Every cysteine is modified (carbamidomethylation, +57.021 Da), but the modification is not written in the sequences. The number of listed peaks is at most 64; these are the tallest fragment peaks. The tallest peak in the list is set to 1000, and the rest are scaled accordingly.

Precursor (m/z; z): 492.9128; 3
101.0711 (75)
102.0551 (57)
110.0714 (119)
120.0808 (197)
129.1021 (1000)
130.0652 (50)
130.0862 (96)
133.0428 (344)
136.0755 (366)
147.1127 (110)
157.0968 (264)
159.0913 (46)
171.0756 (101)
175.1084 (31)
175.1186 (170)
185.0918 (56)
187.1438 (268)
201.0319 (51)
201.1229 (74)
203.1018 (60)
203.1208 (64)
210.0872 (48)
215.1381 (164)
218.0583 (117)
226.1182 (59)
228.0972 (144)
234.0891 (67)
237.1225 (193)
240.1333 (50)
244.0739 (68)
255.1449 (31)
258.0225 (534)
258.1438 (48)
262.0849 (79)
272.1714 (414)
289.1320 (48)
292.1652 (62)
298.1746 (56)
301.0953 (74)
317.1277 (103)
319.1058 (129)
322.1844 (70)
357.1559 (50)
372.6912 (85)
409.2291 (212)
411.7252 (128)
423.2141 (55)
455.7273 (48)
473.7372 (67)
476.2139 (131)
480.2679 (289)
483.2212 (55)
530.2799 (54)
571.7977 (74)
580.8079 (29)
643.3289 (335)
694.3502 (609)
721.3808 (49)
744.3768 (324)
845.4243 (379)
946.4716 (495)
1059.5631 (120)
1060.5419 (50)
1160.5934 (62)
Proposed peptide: VGCTLTTTYAHPR
Match confidence: 99%
Elemental formula: C63H101N19O20S
Theoretical neutral mass: 1475.7191 Da
Matched intensity: 68%
Stretches of unproven order: V1-G2
Peak assignments:
imm. H	110.07
a2	129.10
imm. C(cam)	133.04
imm. Y	136.08
b2	157.10
int TT-CO	175.11
y1	175.12
int TT-H2O	185.09
int TL-CO	187.14
int TT	203.10
int TL	215.14
int GC	218.06
int CT-CO	234.09
int CT-H2O	244.07
y2-NH3	255.14
int CT	262.08
y2	272.17
a3	289.13
int GCT-H2O	301.10
b3	317.13
int GCT	319.11
y6²⁺	372.69
y3	409.23
y7²⁺	423.21
y8²⁺	473.74
int CTLT	476.21
y4	480.27
y9²⁺	530.28
y10-H2O²⁺	571.80
y10²⁺	580.81
y5	643.33
y6	744.38
y7	845.42
y8	946.47
y9	1059.56
y10	1160.59

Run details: The material is from Homo sapiens. The sample: material: ejaculated spermatozoa. The protein sample was treated with trypsin for digestion. Peptide fragmentation: HCD.